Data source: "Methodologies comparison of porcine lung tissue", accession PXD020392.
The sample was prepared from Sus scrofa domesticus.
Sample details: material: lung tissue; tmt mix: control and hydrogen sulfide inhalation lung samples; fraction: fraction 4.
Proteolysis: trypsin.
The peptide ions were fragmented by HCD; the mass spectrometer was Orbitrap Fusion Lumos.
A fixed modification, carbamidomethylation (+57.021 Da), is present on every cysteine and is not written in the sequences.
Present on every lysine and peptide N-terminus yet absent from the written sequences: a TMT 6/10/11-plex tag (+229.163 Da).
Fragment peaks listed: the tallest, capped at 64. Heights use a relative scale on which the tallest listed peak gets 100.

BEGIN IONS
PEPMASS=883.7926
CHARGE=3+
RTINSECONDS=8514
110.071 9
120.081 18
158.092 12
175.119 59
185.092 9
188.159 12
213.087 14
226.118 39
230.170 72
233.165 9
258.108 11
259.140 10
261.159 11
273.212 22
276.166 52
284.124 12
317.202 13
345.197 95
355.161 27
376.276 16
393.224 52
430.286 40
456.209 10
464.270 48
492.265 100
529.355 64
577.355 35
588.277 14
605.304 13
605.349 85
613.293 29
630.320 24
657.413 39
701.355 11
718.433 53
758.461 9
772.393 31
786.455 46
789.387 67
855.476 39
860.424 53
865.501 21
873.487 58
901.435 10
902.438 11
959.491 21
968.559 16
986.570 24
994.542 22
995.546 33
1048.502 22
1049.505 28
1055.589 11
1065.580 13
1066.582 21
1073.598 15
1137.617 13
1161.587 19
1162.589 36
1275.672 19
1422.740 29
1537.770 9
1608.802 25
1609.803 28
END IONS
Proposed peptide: SLVQESLSTNSSDLVAPSPDAFR
Estimated confidence: secure, 99%
Modifications: only the fixed ones
Formula: C111[13C]4H186N29[15N]O41
Theoretical neutral mass: 2648.3496 Da
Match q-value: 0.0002
Protein: TP53-binding protein 1 (TP53BP1, A0A0B8RZZ3)
Location: 349-371
Observed mass: 2648.356 Da
Fragment annotation: 120.081 (immonium F) | 158.092 (y1-NH3) | 175.119 (y1) | 230.170 (cleaved tag) | 284.124 (int(PDA)) | 317.202 (b1) | 393.224 (y3) | 430.286 (b2) | 529.355 (b3) | 588.277 (y5-NH3) | 605.304 (y5) | 657.413 (b4) | 758.461 (a5) | 786.455 (b5) | 789.387 (y7) | 855.476 (b6-H2O) | 860.424 (y8) | 873.487 (b6) | 959.491 (y9) | 968.559 (b7-H2O) | 986.570 (b7) | 1055.589 (b8-H2O) | 1073.598 (b8)